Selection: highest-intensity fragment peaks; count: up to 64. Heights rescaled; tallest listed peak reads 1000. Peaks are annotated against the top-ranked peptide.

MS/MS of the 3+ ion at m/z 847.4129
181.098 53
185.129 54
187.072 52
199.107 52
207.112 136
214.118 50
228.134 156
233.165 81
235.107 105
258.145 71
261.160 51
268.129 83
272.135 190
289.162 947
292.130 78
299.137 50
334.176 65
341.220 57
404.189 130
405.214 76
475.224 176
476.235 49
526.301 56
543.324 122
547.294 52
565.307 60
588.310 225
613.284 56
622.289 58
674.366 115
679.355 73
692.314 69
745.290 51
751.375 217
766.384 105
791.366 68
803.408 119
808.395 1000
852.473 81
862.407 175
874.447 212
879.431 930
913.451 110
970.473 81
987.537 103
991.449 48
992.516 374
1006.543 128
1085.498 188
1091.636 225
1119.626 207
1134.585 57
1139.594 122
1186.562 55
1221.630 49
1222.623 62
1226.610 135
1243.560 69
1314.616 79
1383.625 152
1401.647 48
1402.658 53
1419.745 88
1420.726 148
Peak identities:
internal LA	185.13
internal AD	187.07
internal SF-CO	207.11
b(2)	228.13
internal FL-CO	233.17
internal SF	235.11
internal FL	261.16
y(2)-NH3	272.14
y(2)	289.16
internal SFG	292.13
internal GYL	334.18
b(3)	341.22
y(3)	404.19
internal LAGY	405.21
y(4)	475.22
b(5)-H2O	547.29
b(5)	565.31
y(5)	588.31
b(12)-H2O(2+)	613.28
b(12)(2+)	622.29
b(6)	679.36
b(14)-H2O(2+)	692.31
y(6)	751.38
b(7)	766.38
y(7)-NH3	791.37
y(7)	808.40
y(8)-NH3	862.41
y(8)	879.43
b(8)	913.45
b(9)	970.47
y(9)	992.52
b(10)	1085.50
y(10)	1139.59
b(11)	1186.56
y(11)	1226.61
b(12)	1243.56
b(13)	1314.62
b(14)-H2O	1383.63
b(14)	1401.65
b(14) 13C	1402.66
Sequences that fit:
* LNLSHNSFGDTGASFLAGYLADNR: almost certain
Bonds covered: 20 of 23; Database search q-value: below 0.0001; Source protein: Paraflagellar rod component (LMXM_36_4230, E9ATK7); Taxon: Leishmania mexicana; Order not fixed by the main ion series: L1-N2, S4-H5, N23-R24

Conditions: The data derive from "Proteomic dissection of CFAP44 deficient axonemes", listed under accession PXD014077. Derived from Leishmania mexicana MHOM/GT/2001/U1103. Sample conditions: strain: MHOM/GT/2001/U1103 Cas9 T7; material: flagellar skeletons (axonemes) of promastigotes; genotype: parental (Cas9 T7); extract: detergent- and salt-insoluble flagellar skeleton fraction. The digest was prepared with trypsin. Peptides were fragmented with HCD and the spectra were recorded on Q Exactive.